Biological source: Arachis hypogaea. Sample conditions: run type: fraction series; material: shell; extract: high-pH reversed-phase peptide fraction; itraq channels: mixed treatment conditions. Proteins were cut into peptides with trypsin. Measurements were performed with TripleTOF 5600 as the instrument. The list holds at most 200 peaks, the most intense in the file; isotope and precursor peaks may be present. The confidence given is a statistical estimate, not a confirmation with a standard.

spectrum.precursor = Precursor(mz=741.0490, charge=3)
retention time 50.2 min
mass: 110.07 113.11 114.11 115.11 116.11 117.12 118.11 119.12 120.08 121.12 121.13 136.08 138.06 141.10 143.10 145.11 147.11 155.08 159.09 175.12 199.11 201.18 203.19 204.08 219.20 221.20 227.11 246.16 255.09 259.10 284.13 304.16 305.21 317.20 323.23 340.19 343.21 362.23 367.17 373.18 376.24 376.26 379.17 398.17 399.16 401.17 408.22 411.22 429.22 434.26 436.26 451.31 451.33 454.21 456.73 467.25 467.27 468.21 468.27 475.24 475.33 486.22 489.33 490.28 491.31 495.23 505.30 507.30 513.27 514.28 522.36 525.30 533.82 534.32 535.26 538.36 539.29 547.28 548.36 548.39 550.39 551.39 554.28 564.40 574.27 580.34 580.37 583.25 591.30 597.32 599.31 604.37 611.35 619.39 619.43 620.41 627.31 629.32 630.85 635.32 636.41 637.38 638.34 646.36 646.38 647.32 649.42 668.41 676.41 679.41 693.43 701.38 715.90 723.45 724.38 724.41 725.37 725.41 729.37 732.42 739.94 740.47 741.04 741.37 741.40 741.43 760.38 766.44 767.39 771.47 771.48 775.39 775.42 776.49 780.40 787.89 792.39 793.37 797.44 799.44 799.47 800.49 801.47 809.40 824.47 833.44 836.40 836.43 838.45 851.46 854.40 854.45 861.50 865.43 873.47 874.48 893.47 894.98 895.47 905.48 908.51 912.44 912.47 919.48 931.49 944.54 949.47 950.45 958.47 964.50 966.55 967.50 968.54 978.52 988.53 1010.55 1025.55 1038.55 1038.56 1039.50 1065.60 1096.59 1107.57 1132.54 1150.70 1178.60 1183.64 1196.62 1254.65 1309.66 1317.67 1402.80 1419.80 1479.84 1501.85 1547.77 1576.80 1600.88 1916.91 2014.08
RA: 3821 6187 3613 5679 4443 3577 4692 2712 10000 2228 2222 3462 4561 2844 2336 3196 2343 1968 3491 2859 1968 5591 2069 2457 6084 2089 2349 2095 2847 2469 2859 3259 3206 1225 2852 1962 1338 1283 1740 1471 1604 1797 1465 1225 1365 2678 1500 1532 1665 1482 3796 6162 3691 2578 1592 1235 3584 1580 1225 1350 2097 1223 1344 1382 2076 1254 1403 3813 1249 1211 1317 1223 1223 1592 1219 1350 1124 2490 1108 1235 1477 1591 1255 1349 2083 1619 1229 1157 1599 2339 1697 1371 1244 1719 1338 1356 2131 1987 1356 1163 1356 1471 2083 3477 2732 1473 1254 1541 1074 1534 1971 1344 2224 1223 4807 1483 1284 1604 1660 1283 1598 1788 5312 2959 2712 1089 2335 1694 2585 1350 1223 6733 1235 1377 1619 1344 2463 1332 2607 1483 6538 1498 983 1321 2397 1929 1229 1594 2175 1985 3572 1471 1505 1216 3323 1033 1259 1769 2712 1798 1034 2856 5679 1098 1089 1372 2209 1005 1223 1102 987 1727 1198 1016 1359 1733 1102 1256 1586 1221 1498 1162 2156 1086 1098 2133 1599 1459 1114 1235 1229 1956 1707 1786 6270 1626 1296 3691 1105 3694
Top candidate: [iTRAQ8plex]-MAMESLASALHEVTAEAR
Estimated probability: 0.99
Competing matches: none close
Molecular formula: C86[13C]7H157N26[15N]O31S2 | Theoretical neutral mass: 2220.1185 Da | Precursor error: +3.0 ppm | Intensity explained: 24% | Bond coverage: 15 of 17 | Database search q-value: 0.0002 | Neutral mass: 2220.125 Da | Order taken from the database: T14-E16
What each peak is: 110.07 = imm H, 113.11 = reporter, 114.11 = reporter, 115.11 = reporter, 116.11 = reporter, 117.12 = reporter, 118.11 = reporter, 119.12 = reporter, 121.12 = reporter, 175.12 = y1, 246.16 = y2, 305.21 = whole tag, 429.22 = y4-NH3, 436.26 = b1, 456.73 = y8++, 507.30 = b2, 513.27 = y9++, 547.28 = y5, 629.32 = y6-NH3, 638.34 = b3, 646.36 = y6, 767.39 = b4, 775.39 = y7, 792.39 = y15++, 836.40 = b5-H2O, 854.40 = b5, 912.44 = y8, 949.47 = b6-H2O, 967.50 = b6, 1025.55 = y9, 1038.55 = b7, 1096.59 = y10, 1107.57 = b8-H2O, 1178.60 = b9-H2O, 1196.62 = b9, 1254.65 = y12